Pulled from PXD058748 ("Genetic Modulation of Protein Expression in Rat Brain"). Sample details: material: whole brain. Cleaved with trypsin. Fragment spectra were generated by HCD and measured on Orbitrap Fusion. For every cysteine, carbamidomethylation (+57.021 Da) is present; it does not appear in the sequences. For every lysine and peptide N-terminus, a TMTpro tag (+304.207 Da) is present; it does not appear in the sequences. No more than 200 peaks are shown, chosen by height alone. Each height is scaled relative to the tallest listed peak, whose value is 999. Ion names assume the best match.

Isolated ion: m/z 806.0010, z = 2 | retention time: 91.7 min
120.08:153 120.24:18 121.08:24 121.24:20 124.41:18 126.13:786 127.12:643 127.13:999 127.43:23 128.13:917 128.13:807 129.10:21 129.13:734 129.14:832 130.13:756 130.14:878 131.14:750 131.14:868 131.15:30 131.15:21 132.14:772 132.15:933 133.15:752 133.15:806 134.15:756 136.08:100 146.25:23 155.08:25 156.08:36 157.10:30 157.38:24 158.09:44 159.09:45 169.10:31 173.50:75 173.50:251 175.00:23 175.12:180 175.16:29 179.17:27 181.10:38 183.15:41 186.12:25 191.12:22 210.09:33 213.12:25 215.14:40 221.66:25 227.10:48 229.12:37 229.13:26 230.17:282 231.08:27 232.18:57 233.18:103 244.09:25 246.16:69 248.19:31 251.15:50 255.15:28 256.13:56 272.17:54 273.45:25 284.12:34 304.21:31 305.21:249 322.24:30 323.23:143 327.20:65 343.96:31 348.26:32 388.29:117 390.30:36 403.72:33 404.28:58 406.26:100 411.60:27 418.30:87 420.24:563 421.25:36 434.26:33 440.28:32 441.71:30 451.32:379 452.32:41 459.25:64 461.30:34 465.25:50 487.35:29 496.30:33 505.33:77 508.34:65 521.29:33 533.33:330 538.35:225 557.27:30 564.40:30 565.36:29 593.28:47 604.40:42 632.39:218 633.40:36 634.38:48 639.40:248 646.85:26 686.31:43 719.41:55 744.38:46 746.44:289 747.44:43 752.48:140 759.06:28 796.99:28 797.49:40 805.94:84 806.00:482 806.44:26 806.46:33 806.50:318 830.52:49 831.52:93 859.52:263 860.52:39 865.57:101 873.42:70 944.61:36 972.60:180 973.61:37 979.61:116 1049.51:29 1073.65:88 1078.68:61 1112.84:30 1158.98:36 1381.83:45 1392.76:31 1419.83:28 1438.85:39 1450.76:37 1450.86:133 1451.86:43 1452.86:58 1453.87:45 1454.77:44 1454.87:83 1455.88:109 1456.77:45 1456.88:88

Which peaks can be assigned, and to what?
451.32 → y1
538.35 → y2
639.40 → y3
752.48 → y4
865.57 → y5
979.61 → y6
1078.68 → y7
420.24 → b1
533.33 → b2
632.39 → b3
746.44 → b4
859.52 → b5
972.60 → b6
1073.65 → b7
505.33 → a2
604.40 → a3
831.52 → a5
944.61 → a6
796.99 → precursor-H2O++
797.49 → precursor-NH3++
806.00 → precursor++
215.14 → internal-LT
327.20 → internal-IVN
305.21 → tag ion
126.13 → reporter
127.12 → reporter
127.13 → reporter
128.13 → reporter
128.13 → reporter
129.13 → reporter
129.14 → reporter
130.13 → reporter
130.14 → reporter
131.14 → reporter
131.14 → reporter
131.15 → reporter
131.15 → reporter
132.14 → reporter
132.15 → reporter
133.15 → reporter
133.15 → reporter
134.15 → reporter
421.25 → b1 isotope
452.32 → y1 isotope
633.40 → b3 isotope
747.44 → b4 isotope
806.50 → precursor++ isotope
860.52 → b5 isotope
973.61 → b6 isotope

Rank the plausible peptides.
DIVNLLTSK
Estimated confidence: 0.99
Close rivals: nothing close

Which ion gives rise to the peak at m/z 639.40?
m/z 639.40 represents y3, namely the last 3 residues (TSK), charge 1+.

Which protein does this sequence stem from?
ATP-binding cassette sub-family B member 6 (Abcb6, O70595), residues 288 to 296.